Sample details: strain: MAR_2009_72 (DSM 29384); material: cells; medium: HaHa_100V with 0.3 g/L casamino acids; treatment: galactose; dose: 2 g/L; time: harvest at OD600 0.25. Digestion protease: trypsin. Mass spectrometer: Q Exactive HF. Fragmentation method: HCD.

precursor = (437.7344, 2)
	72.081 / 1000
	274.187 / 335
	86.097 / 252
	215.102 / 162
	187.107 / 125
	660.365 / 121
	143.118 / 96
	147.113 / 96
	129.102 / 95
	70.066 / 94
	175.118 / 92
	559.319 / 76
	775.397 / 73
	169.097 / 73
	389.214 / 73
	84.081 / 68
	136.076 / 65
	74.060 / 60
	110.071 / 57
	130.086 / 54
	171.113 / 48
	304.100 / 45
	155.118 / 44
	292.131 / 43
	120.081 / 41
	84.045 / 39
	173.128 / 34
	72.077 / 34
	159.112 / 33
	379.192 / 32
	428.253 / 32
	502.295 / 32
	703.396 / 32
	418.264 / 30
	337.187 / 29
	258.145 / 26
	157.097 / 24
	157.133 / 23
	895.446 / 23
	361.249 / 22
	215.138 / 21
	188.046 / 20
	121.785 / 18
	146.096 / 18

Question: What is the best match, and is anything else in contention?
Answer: VDTGLDVR
Confidence: 99%

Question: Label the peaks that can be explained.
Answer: 72.08 (imm. V), 74.06 (imm. T), 86.10 (imm. L/I), 143.12 (int. GL-CO), 171.11 (int. GL), 175.12 (y1), 187.11 (a2), 215.10 (b2), 274.19 (y2), 379.19 (y7-H2O^2+), 389.21 (y3), 502.30 (y4), 559.32 (y5), 660.37 (y6), 775.40 (y7)